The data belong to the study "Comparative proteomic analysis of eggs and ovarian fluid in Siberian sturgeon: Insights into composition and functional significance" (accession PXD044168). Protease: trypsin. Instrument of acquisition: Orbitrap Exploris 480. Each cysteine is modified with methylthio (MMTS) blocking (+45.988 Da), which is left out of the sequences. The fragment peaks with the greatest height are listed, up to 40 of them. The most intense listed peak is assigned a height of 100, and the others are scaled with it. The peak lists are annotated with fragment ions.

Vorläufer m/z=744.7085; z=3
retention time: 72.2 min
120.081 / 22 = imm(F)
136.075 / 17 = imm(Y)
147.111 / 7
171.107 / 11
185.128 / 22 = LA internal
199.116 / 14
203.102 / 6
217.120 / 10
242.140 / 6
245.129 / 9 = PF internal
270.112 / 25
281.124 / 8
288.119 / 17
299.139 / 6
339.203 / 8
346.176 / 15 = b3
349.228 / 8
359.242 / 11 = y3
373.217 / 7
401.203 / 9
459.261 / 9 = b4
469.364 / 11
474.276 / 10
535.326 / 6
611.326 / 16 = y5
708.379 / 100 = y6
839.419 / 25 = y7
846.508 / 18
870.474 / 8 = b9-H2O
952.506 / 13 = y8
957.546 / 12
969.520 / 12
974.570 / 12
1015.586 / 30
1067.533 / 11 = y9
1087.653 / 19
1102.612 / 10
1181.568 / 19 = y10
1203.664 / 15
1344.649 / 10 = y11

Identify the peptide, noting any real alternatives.
TPFLLSGTAYNDLMPHDLAR
Reliability: confident
Other candidates: none

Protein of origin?
Trifunctional enzyme subunit beta, mitochondrial (EOD39_14722, A0A662YMH9, Acipenser ruthenus), residues 30 to 49 (other genes whose proteins hold it: 2).